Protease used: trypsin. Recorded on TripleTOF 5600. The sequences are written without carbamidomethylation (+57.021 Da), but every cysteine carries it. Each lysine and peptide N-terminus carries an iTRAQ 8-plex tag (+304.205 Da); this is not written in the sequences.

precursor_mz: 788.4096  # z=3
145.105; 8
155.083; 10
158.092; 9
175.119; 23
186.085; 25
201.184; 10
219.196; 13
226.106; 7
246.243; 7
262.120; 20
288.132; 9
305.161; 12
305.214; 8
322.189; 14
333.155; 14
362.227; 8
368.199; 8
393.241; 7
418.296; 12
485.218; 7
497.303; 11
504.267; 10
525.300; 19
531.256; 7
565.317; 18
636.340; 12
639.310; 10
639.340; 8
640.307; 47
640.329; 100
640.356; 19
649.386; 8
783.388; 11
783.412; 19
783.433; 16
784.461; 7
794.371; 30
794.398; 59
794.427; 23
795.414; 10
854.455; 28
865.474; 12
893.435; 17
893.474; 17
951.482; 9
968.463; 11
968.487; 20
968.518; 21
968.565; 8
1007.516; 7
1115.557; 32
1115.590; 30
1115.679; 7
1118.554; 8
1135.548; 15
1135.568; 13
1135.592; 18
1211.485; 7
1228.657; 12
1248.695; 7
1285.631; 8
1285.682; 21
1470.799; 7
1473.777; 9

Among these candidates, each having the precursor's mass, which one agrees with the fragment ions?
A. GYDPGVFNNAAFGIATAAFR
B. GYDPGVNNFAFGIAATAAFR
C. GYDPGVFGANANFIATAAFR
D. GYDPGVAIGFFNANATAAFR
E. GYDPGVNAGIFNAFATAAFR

E; GYDPGVNAGIFNAFATAAFR. In terms of matched b and y ions, the counts are 9 for A, 10 for B, 9 for C, 9 for D and 17 for E.

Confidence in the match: 99%
Fragment annotation:
| m/z | ion |
|---|---|
| 175.119 | y1 |
| 322.189 | y2 |
| 565.317 | y5 |
| 636.340 | y6 |
| 783.412 | y7 |
| 854.455 | y8 |
| 968.487 | y9 |
| 1115.557 | y10 |
| 1228.657 | y11 |
| 1285.682 | y12 |
| 362.227 | b1 |
| 525.300 | b2 |
| 640.329 | b3 |
| 794.398 | b5 |
| 893.474 | b6 |
| 1007.516 | b7 |
| 1135.568 | b9 |
| 158.092 | y1-NH3 |
| 305.161 | y2-NH3 |
| 951.482 | y9-NH3 |
| 1118.554 | b9-NH3 |
| 497.303 | a2 |
| 865.474 | a6 |
| 155.083 | int PG |
| 262.120 | int FN |
| 333.155 | int FNA |
| 305.214 | tag ion |